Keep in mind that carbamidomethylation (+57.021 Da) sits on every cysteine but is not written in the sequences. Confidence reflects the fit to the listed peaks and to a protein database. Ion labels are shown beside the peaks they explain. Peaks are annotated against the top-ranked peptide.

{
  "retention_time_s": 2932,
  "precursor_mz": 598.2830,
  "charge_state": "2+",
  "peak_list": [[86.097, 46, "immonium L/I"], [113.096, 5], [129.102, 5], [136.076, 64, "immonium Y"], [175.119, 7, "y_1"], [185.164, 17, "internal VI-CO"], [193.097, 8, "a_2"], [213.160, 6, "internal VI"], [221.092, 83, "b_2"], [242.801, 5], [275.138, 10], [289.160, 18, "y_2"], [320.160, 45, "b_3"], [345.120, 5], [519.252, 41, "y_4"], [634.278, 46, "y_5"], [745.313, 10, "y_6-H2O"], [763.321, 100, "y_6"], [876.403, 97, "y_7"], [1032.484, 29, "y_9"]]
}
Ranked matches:
  YGVIEDTENR [99%]
Formula: C50H78N14O20; Error: -0.2 ppm; Explained intensity: 95%; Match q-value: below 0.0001; Measured neutral mass: 1194.551 Da; Residues the ladder does not order: T7-E8

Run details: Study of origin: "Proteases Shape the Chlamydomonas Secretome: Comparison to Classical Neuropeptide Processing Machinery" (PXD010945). The sample under study is from Chlamydomonas reinhardtii. The sample: material: soluble secretome of mating gametes; extract: SDS-PAGE gel slice, tryptic digest. Proteolysis was carried out with trypsin. The data come from Orbitrap Fusion.